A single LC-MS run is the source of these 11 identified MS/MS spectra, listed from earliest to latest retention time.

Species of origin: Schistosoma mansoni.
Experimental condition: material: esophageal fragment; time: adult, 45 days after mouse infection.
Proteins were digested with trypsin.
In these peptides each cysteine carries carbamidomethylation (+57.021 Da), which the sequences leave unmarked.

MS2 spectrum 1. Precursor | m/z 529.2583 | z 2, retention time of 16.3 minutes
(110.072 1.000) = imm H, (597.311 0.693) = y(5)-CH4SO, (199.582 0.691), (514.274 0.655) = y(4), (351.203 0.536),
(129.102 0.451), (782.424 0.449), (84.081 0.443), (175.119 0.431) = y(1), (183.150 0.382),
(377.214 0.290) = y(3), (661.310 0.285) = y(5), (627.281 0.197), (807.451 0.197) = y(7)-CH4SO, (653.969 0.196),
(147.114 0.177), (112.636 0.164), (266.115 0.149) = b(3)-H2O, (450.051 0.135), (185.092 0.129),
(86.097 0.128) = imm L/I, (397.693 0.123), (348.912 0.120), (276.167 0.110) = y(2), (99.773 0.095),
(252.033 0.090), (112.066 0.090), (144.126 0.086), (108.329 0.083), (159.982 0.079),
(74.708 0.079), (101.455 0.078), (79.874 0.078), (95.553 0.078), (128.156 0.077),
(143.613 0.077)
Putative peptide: EGPIM(ox)HTTR
Estimated confidence: confident
Explained intensity: 43%; Bond coverage: 5 of 8; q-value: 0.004; Order taken from the database: E1-I4

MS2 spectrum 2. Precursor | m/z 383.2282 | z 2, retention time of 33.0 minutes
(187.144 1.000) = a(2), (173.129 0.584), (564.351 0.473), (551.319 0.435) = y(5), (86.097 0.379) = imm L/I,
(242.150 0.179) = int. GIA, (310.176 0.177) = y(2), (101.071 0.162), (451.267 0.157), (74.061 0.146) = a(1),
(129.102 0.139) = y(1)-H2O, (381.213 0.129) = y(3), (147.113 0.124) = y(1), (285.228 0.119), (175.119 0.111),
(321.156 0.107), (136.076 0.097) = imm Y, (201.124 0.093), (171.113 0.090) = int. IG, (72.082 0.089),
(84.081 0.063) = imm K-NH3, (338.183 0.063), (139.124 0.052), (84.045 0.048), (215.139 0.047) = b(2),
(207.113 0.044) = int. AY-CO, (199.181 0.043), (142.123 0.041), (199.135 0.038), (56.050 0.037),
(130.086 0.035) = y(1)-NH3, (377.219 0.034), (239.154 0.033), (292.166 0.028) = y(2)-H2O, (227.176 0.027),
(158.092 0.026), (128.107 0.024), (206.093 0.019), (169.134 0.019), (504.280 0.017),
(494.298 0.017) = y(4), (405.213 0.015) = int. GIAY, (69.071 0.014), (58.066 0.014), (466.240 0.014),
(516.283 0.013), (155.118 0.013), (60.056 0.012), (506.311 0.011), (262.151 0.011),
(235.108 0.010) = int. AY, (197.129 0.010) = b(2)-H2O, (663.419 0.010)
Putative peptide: TIGIAYK
Estimated confidence: confident
Explained intensity: 56%; Bond coverage: 5 of 6; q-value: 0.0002; Order taken from the database: T1-I2

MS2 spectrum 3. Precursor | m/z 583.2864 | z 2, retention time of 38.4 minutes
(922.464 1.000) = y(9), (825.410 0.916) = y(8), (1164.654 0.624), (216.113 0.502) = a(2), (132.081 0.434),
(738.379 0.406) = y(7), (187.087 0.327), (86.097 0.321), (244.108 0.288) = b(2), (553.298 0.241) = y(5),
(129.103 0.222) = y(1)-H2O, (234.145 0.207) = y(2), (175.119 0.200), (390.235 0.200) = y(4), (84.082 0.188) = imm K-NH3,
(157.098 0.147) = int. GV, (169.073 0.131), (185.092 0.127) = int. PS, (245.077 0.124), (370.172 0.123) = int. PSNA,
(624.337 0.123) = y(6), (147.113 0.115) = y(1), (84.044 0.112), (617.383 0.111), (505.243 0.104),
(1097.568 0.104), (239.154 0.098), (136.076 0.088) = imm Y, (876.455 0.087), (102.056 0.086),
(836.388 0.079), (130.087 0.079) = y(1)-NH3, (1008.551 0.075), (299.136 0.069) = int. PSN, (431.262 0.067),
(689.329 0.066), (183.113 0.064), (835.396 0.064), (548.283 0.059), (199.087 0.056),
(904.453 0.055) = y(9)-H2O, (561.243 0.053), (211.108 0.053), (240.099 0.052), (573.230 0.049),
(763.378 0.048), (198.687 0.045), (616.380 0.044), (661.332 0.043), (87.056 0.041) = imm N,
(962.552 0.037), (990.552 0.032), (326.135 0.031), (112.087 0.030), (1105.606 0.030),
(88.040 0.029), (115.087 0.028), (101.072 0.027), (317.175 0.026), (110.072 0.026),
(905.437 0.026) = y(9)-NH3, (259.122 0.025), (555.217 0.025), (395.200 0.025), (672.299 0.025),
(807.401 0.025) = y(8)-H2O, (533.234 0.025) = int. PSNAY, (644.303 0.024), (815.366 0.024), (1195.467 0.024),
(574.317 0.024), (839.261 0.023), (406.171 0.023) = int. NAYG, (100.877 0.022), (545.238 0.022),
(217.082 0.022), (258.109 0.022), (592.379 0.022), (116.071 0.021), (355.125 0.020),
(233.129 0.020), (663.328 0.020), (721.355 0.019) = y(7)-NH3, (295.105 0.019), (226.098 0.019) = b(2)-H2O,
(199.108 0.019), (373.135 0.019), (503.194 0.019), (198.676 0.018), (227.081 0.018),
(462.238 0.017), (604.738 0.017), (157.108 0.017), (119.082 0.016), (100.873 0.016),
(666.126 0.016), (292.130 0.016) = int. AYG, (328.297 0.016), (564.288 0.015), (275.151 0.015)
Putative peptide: GWPSNAYGVSK
Estimated confidence: confident
Explained intensity: 53%; Bond coverage: 8 of 10; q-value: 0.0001; Order taken from the database: G1-W2, G8-V9

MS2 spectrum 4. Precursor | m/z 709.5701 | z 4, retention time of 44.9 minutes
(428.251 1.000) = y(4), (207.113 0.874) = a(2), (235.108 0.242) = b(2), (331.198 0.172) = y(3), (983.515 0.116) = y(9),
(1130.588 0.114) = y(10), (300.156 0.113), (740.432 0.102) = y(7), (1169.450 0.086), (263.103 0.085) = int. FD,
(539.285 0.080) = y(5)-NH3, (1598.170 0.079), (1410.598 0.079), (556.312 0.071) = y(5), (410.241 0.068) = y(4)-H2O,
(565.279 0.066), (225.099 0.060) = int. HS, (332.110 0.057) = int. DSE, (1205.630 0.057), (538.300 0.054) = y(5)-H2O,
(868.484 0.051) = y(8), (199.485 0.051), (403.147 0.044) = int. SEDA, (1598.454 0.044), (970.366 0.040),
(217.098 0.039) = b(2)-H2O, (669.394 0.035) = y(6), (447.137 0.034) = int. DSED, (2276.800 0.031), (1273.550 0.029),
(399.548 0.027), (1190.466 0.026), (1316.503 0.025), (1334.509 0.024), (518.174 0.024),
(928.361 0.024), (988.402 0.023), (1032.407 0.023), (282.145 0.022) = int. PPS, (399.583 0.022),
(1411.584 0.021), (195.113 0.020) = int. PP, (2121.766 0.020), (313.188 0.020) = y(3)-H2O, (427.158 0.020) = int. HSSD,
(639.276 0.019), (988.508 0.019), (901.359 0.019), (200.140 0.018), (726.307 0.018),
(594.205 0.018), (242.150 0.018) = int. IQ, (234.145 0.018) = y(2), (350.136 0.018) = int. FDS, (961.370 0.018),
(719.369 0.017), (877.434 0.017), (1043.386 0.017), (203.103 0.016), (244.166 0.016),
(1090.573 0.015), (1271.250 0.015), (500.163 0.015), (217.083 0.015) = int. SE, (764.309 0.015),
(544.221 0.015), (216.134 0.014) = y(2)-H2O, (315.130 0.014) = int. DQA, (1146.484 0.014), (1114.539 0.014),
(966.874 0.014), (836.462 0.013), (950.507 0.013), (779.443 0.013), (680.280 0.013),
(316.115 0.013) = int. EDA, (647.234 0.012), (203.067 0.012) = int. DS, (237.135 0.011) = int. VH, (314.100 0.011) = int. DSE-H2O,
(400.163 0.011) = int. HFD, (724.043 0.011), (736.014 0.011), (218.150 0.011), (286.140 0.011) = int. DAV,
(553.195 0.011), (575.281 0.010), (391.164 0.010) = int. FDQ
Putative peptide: AYFDSEDAVHSSDGSHFDQAIQPPSK
Estimated confidence: fairly confident
Explained intensity: 72%; Bond coverage: 10 of 25; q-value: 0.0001; Order taken from the database: A1-Y2, F3-H16, S25-K26

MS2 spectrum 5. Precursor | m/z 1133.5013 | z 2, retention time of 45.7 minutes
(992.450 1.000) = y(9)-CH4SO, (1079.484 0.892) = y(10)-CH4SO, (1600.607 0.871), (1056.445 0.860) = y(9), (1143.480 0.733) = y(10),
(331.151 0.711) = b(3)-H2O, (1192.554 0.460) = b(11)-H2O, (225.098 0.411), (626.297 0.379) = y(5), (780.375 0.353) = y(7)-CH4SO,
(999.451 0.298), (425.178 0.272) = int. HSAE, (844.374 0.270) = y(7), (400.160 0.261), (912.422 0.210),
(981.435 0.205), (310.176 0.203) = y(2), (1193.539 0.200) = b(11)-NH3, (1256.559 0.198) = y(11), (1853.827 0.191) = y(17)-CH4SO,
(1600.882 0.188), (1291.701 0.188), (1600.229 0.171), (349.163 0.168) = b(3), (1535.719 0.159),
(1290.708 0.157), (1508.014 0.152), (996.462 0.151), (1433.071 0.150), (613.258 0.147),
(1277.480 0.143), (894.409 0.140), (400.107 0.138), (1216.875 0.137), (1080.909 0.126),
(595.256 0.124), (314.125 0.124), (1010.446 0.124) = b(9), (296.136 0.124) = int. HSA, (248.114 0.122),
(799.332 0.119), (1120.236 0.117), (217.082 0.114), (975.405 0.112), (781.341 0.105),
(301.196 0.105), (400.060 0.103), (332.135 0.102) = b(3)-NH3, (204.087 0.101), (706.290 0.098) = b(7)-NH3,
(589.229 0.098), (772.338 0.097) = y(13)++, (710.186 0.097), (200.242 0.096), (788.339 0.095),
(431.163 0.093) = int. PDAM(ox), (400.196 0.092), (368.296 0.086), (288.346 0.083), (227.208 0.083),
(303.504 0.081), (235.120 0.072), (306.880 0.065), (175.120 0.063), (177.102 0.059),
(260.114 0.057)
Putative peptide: NPHSAESTWLSPDAM(ox)ANMYK
Estimated confidence: fairly confident
Explained intensity: 53%; Bond coverage: 8 of 19; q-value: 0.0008; Order taken from the database: N1-H3, S4-S7, T8-W9, P12-D13, A14-M15, A16-M18, Y19-K20

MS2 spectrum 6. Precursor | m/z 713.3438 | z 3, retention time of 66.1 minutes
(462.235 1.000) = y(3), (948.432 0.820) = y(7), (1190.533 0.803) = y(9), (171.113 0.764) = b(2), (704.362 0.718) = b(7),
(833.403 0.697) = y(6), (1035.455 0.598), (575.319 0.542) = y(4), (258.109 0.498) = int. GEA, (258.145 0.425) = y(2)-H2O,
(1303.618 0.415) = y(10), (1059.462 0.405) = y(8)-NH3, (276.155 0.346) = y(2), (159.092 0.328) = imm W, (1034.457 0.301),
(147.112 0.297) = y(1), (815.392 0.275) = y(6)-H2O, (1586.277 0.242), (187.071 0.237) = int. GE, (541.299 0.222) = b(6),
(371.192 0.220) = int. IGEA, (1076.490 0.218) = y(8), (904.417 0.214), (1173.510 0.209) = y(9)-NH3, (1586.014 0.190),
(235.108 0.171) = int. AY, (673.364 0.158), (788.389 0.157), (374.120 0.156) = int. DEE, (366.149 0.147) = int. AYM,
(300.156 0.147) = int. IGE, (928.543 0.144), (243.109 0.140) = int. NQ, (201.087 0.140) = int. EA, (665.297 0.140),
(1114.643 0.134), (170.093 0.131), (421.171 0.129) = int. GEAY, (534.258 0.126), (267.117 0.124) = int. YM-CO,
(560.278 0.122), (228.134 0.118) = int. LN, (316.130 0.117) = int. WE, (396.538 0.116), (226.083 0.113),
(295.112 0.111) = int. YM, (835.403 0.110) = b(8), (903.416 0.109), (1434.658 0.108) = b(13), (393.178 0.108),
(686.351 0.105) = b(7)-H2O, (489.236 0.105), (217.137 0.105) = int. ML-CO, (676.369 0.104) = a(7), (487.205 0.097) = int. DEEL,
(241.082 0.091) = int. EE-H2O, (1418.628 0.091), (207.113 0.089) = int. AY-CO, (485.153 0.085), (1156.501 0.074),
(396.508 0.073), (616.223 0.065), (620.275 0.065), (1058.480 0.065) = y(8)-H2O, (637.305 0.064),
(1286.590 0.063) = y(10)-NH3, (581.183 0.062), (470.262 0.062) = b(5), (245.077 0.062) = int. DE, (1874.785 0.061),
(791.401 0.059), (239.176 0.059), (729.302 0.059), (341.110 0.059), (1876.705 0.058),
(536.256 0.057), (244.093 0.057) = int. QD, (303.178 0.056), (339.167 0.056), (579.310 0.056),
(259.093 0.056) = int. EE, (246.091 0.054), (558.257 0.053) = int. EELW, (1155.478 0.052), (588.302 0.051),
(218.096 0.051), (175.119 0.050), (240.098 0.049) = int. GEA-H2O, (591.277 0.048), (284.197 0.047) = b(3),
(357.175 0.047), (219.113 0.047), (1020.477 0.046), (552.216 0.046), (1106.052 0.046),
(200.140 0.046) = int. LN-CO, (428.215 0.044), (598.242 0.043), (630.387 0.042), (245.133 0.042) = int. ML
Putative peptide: AVIGEAYMLNQDEELWEK
Estimated confidence: confident
Explained intensity: 71%; Bond coverage: 15 of 17; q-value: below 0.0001; Order taken from the database: A1-V2, G4-E5
Probably co-isolated: NMTADDVQNIMDDIQEQR, 3+, precursor 712.65. Ions: 175.119 = y(1) | 246.091 = b(2) | 303.178 = y(2) | 560.278 = y(4) | 673.364 = y(5) | 788.389 = y(6) | 903.416 = y(7) | 1034.457 = y(8)

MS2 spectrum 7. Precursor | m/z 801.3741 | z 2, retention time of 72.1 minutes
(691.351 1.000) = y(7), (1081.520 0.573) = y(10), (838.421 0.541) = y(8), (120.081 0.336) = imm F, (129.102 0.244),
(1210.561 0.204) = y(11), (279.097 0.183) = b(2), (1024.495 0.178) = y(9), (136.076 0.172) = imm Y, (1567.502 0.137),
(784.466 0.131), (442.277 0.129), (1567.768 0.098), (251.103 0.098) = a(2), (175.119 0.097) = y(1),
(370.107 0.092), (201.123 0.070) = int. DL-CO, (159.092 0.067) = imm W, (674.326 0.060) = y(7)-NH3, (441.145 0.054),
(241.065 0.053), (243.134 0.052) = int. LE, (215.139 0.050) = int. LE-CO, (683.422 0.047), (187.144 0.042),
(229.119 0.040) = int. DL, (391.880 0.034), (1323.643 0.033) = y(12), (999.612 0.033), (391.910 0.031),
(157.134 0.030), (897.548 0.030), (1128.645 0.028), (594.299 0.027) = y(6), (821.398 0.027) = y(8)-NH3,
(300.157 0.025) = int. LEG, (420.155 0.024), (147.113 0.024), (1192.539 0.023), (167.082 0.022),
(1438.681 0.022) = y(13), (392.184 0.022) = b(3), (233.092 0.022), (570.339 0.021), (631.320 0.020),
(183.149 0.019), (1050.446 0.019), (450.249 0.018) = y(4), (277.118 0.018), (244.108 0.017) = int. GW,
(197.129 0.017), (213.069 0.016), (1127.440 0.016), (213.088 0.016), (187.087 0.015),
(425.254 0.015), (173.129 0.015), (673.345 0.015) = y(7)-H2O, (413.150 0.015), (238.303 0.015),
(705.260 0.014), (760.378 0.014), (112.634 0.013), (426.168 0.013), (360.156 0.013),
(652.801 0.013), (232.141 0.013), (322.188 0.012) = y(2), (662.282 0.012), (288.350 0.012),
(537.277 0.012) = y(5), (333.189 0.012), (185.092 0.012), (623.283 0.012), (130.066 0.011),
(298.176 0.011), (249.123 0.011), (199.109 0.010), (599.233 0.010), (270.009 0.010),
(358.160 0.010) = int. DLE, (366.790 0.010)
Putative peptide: YDLEGWFPGSGAFR
Estimated confidence: confident
Explained intensity: 69%; Bond coverage: 12 of 13; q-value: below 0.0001; Order taken from the database: G11-A12

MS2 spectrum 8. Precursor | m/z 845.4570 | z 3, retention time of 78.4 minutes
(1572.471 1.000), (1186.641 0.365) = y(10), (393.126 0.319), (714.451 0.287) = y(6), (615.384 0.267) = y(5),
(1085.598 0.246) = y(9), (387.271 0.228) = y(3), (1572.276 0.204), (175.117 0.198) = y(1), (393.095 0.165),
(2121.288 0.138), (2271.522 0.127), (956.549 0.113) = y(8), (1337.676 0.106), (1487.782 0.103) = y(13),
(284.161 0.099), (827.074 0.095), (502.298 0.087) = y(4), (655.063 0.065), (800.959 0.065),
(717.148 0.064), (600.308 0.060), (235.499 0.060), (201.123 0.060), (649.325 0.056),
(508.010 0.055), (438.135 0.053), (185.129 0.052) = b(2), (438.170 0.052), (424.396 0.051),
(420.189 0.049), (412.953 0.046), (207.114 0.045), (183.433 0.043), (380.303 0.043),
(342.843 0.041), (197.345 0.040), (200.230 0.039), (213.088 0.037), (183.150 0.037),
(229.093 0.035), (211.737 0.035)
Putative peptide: IASFSTLNNVTSLTENQVLDIVR
Estimated confidence: fairly confident
Explained intensity: 37%; Bond coverage: 10 of 22; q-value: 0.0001; Order taken from the database: I1-A2, S3-V10, T11-L13, N16-Q17, I21-V22

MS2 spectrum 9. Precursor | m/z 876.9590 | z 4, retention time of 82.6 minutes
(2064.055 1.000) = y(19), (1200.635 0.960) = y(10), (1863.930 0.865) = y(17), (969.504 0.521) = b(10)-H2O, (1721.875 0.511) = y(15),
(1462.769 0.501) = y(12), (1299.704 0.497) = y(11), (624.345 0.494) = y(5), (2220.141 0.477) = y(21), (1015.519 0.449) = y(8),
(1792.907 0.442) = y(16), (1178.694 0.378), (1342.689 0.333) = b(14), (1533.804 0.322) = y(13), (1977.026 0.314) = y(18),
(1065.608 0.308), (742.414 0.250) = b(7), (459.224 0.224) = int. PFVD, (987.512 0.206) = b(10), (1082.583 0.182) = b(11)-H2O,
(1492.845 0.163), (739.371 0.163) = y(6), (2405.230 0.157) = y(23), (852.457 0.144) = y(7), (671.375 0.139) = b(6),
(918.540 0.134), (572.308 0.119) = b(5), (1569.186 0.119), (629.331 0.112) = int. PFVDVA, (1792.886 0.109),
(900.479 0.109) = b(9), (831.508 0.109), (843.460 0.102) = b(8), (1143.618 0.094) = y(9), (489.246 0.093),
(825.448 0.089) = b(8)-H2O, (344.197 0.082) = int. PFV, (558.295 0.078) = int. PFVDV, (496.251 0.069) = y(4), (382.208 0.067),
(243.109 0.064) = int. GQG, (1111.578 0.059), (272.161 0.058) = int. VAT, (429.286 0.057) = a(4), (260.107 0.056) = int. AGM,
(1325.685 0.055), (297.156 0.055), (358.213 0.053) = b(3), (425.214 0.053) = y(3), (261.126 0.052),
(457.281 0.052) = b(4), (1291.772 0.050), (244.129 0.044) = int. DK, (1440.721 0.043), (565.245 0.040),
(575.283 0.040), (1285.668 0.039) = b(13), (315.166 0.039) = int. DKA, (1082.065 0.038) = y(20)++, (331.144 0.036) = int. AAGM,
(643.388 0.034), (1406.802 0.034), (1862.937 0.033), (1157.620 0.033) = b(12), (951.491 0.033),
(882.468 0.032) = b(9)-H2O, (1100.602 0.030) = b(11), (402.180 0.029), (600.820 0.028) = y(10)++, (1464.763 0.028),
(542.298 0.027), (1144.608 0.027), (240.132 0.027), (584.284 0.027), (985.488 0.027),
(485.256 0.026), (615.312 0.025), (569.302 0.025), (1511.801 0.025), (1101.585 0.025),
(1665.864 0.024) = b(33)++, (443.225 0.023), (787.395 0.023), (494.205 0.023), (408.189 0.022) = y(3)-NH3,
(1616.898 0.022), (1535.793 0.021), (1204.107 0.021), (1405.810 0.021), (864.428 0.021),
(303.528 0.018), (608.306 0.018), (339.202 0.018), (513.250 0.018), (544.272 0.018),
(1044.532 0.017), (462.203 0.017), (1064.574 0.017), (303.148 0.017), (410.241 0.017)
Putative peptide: LPFVDVATGSLGQGVSIAAGMAYVGKYIDKASYR
Estimated confidence: confident
Explained intensity: 80%; Bond coverage: 29 of 33; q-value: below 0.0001; Order taken from the database: L1-F3, G20-M21, S32-Y33

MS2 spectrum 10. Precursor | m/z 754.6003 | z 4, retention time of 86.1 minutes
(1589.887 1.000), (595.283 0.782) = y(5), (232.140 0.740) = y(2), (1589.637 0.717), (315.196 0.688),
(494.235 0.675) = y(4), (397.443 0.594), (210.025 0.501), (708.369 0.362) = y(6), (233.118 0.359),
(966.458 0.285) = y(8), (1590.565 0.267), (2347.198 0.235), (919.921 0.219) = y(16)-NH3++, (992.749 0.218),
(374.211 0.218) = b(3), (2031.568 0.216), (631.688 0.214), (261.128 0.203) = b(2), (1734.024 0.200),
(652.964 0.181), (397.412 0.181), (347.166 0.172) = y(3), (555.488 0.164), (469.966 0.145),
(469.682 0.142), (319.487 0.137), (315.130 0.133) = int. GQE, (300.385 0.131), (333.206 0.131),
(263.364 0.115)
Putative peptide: M(ox)IIGDEELDQSFELGQEVEELTFDGR
Estimated confidence: fairly confident
Explained intensity: 37%; Bond coverage: 8 of 25; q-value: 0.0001; Order taken from the database: M1-I2, G4-V18, G25-R26

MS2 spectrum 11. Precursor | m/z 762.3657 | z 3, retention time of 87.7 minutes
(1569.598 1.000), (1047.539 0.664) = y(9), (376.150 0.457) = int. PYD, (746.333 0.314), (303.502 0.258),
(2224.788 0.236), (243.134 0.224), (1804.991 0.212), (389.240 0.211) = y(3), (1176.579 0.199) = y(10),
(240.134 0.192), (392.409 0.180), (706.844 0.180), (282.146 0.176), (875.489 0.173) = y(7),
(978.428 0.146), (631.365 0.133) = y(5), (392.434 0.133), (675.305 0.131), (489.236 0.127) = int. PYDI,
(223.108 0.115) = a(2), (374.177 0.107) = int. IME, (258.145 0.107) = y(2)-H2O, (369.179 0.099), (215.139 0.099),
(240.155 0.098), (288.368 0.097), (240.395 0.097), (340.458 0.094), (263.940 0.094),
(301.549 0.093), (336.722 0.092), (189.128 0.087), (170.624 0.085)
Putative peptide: YSPTTAPYDIEGDIMELLEK
Estimated confidence: fairly confident
Explained intensity: 34%; Bond coverage: 5 of 19; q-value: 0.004; Order taken from the database: Y1-I10, G12-D13, I14-M15, E16-L17, L18-K20